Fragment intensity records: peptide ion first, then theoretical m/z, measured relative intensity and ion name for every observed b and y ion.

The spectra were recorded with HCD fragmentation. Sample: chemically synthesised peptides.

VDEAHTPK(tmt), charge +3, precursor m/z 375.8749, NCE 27
moz: 215.103, abundance: 8, annotation: b2
moz: 237.168, abundance: 8, annotation: y2²⁺
moz: 276.624, abundance: 2, annotation: b5²⁺
moz: 287.692, abundance: 1, annotation: y3²⁺
moz: 356.221, abundance: 15, annotation: y4²⁺
moz: 376.276, abundance: 100, annotation: y1
moz: 391.740, abundance: 7, annotation: y5²⁺
moz: 456.261, abundance: 12, annotation: y6²⁺
moz: 473.328, abundance: 82, annotation: y2
moz: 513.775, abundance: 75, annotation: y7²⁺
moz: 552.241, abundance: 2, annotation: b5
moz: 574.376, abundance: 24, annotation: y3
moz: 711.435, abundance: 2, annotation: y4

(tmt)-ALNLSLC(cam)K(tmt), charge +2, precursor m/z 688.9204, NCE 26
moz: 301.207, abundance: 75, annotation: b1
moz: 376.276, abundance: 41, annotation: y1
moz: 414.291, abundance: 66, annotation: b2
moz: 528.334, abundance: 59, annotation: b3
moz: 536.306, abundance: 54, annotation: y2
moz: 641.418, abundance: 68, annotation: b4
moz: 649.390, abundance: 36, annotation: y3
moz: 728.450, abundance: 39, annotation: b5
moz: 736.422, abundance: 100, annotation: y4
moz: 841.534, abundance: 37, annotation: b6
moz: 849.507, abundance: 42, annotation: y5
moz: 963.549, abundance: 78, annotation: y6
moz: 1001.565, abundance: 22, annotation: b7
moz: 1076.634, abundance: 56, annotation: y7

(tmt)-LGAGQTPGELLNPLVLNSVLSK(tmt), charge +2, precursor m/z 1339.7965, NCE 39
moz: 343.254, abundance: 24, annotation: b1
moz: 376.276, abundance: 35, annotation: y1
moz: 400.276, abundance: 22, annotation: b2
moz: 463.308, abundance: 58, annotation: y2
moz: 471.313, abundance: 30, annotation: b3
moz: 528.334, abundance: 23, annotation: b4
moz: 576.392, abundance: 54, annotation: y3
moz: 656.393, abundance: 79, annotation: b5
moz: 675.460, abundance: 19, annotation: y4
moz: 757.441, abundance: 100, annotation: b6
moz: 762.492, abundance: 25, annotation: y5
moz: 763.479, abundance: 5, annotation: y12²⁺
moz: 876.535, abundance: 38, annotation: y6
moz: 911.515, abundance: 8, annotation: b8
moz: 989.619, abundance: 51, annotation: y7
moz: 1040.557, abundance: 52, annotation: b9
moz: 1088.688, abundance: 20, annotation: y8
moz: 1153.641, abundance: 31, annotation: b10
moz: 1201.772, abundance: 4, annotation: y9
moz: 1266.725, abundance: 28, annotation: b11
moz: 1298.824, abundance: 53, annotation: y10
moz: 1380.768, abundance: 47, annotation: b12
moz: 1412.867, abundance: 13, annotation: y11
moz: 1525.952, abundance: 6, annotation: y12
moz: 1590.905, abundance: 5, annotation: b14
moz: 1639.036, abundance: 3, annotation: y13
moz: 1689.974, abundance: 3, annotation: b15

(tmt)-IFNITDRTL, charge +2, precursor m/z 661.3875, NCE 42
moz: 132.102, abundance: 9, annotation: y1
moz: 233.150, abundance: 18, annotation: y2
moz: 343.254, abundance: 80, annotation: b1
moz: 389.251, abundance: 96, annotation: y3
moz: 490.323, abundance: 39, annotation: b2
moz: 504.278, abundance: 8, annotation: y4
moz: 545.316, abundance: 13, annotation: b7²⁺
moz: 595.840, abundance: 3, annotation: b8²⁺
moz: 604.366, abundance: 100, annotation: b3
moz: 717.450, abundance: 25, annotation: b4
moz: 818.497, abundance: 7, annotation: b5
moz: 832.452, abundance: 9, annotation: y7
moz: 933.524, abundance: 22, annotation: b6
moz: 979.521, abundance: 26, annotation: y8